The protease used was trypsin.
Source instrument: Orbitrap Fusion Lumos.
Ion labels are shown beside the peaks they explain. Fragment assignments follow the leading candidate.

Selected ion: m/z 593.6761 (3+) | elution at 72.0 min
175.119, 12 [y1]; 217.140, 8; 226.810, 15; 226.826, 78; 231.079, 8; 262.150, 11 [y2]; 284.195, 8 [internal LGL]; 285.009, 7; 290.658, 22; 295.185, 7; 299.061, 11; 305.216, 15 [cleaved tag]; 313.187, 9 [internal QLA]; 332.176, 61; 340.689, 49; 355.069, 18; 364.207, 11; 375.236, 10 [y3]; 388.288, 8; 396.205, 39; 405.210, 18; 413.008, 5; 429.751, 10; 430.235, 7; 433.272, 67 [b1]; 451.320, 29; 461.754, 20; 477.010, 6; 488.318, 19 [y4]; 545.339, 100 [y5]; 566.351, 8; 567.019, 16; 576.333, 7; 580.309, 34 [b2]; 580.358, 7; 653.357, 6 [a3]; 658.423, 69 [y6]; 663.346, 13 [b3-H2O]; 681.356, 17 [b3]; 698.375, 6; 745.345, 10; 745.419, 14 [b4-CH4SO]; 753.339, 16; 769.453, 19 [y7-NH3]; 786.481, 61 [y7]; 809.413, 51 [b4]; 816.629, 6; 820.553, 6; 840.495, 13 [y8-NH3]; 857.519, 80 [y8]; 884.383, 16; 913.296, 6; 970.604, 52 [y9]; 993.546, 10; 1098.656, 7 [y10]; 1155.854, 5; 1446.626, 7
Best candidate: [+304.2071]-QM[+15.9949]TQLAQLGLLSR (confidence 99%)
Mods: a TMTpro tag on the N-terminus and oxidation on M2 | Elemental formula: C70[13C]7H136N20[15N]2O23S | Calculated mass: 1778.0045 Da | Precursor error: +1.1 ppm | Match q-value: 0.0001 | Measured neutral mass: 1778.006 Da | Residues whose order the peaks leave open: none